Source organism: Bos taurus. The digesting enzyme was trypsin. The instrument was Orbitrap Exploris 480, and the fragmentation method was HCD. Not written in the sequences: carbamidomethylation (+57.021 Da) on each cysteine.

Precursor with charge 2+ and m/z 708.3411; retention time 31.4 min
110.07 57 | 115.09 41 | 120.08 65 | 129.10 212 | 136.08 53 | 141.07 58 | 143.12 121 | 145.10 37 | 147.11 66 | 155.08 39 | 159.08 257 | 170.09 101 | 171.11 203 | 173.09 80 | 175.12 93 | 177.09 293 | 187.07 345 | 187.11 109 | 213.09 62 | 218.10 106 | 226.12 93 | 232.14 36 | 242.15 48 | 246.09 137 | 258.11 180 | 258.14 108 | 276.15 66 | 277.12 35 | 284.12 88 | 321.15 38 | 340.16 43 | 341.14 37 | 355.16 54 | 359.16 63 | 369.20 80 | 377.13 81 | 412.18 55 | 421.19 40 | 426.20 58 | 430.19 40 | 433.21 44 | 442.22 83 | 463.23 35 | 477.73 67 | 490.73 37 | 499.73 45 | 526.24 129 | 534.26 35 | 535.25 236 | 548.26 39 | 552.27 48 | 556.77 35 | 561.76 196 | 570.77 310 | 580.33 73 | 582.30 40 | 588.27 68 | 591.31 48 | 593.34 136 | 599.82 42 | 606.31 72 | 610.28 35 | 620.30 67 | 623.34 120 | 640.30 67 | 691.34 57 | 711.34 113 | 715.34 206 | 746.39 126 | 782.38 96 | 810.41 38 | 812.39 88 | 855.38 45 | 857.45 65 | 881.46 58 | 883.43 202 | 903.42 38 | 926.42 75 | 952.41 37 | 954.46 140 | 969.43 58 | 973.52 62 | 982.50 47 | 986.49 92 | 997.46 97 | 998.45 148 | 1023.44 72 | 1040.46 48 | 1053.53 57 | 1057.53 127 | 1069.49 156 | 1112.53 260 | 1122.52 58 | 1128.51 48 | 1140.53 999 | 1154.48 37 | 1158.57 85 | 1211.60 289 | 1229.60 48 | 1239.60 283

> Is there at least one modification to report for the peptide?
No, none to report.

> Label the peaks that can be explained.
177.09 y2 +AS, 276.15 y3 +V, 857.45 y9, 986.49 y10 +E, 1057.53 y11 +A, 1158.57 y12 +T, 1229.60 y13 +A, 187.07 b2 +GE, 258.11 b3 +A, 359.16 b4 +T, 430.19 b5 +A, 715.34 b7 +ER, 812.39 b8 +P, 998.45 b10 +GE, 499.73 b10++, 1069.49 b11 +A, 535.25 b11++, 1140.53 b12 +A, 570.77 b12++, 1239.60 b13 +V, 620.30 b13++, 258.14 y3-H2O, 1211.60 y13-H2O, 606.31 y13-H2O++, 341.14 b4-H2O, 412.18 b5-H2O, 426.20 b9-H2O++, 490.73 b10-H2O++, 526.24 b11-H2O++, 1122.52 b12-H2O, 561.76 b12-H2O++, 159.08 a2, 1112.53 a12, 143.12 internal-AV-CO, 145.10 internal-AT-CO, 155.08 internal-PG, 171.11 internal-AV, 173.09 internal-AT, 242.15 internal-AAV, 284.12 internal-PGE, 355.16 internal-PGEA

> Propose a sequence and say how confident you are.
GEATAERPGEAAVAS [near certain, 99%]

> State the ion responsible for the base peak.
m/z 1140.53 is labelled b12, which refers to the first 12 residues (GEATAERPGEAA), charge 1+.

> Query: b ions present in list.
b2, b3, b4, b5, b7, b8, b10, b11, b12 and b13.

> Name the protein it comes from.
Myristoylated alanine-rich C-kinase substrate (MARCKS, P12624), residues 12 to 26.

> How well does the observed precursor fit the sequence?
theoretical_mz=708.3417; error=-0.8 ppm.